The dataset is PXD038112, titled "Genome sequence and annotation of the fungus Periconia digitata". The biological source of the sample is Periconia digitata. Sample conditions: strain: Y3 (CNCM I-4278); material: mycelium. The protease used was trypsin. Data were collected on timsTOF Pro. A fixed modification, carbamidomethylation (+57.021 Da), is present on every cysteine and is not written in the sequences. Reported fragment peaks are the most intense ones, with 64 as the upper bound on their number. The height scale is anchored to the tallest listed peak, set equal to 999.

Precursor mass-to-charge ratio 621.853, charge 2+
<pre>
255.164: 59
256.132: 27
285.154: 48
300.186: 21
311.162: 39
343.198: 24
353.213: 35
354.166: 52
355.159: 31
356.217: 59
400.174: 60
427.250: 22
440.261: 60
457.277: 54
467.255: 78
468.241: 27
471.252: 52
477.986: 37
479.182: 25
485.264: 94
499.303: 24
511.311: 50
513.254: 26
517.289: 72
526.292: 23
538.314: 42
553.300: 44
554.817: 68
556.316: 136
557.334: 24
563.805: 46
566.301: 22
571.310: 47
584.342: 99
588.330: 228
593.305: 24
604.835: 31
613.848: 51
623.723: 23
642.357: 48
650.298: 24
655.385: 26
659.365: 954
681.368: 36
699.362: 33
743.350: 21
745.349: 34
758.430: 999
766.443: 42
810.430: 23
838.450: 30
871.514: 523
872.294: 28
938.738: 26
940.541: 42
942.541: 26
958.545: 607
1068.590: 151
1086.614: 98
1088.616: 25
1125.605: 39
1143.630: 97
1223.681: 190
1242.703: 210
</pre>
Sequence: VGQSLVAAEQLK
Match confidence: confident, 99%
Modified residues: none; Formula: C54H95N15O18; Theoretical neutral mass: 1241.6980 Da; Protein match: Pyruvate dehydrogenase E1 component subunit beta (PDIGIT_LOCUS13560, A0A9W4XQC4); Position in protein: 263-274; Order taken from the database: E9-K12
Peaks accounted for:
| m/z | ion |
|---|---|
| 285.154 | b(3) |
| 355.159 | b(4)-NH3 |
| 427.250 | y(8)-H2O++ |
| 467.255 | b(5)-H2O |
| 468.241 | b(5)-NH3 |
| 485.264 | b(5) |
| 517.289 | y(4) |
| 563.805 | y(11)-NH3++ |
| 571.310 | y(5)-NH3 |
| 584.342 | b(6) |
| 588.330 | y(5) |
| 655.385 | b(7) |
| 659.365 | y(6) |
| 758.430 | y(7) |
| 871.514 | y(8) |
| 940.541 | y(9)-H2O |
| 958.545 | y(9) |
| 1068.590 | y(10)-H2O |
| 1086.614 | y(10) |
| 1125.605 | y(11)-H2O |
| 1143.630 | y(11) |